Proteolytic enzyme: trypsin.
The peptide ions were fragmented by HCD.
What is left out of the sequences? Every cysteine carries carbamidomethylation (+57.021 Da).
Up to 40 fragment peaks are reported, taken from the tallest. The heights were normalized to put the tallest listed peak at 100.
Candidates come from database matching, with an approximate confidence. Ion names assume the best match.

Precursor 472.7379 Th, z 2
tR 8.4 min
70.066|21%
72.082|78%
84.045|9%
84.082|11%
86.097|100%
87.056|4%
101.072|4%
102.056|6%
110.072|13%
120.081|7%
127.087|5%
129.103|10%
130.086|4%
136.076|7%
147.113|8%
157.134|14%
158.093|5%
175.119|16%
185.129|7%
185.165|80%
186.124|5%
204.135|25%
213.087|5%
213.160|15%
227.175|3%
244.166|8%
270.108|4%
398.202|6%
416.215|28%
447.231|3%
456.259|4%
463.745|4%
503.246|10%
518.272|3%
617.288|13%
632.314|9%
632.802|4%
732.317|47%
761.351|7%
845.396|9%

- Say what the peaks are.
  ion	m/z
immonium P	70.07
immonium V	72.08
immonium K-NH3	84.08
immonium L/I	86.10
immonium N	87.06
y1-H2O	129.10
y1-NH3	130.09
y1	147.11
a2	185.17
y2-H2O	186.12
y2	204.14
int. PD	213.09
b2	213.16
int. PDG	270.11
y4-H2O	398.20
y4	416.22
y5	503.25
y6	617.29
y7	732.32
y8	845.40

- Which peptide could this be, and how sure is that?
  VIDNSPDGK, probability 99%

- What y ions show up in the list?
  y1, y2, y4, y5, y6, y7 and y8.

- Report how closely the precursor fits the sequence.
  Against the calculated m/z of 472.7378, the error is +0.2 ppm.

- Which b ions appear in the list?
  b2.

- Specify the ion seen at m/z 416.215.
  At m/z 416.215 the ion is y4, which denotes the last 4 residues (PDGK), charge 1+.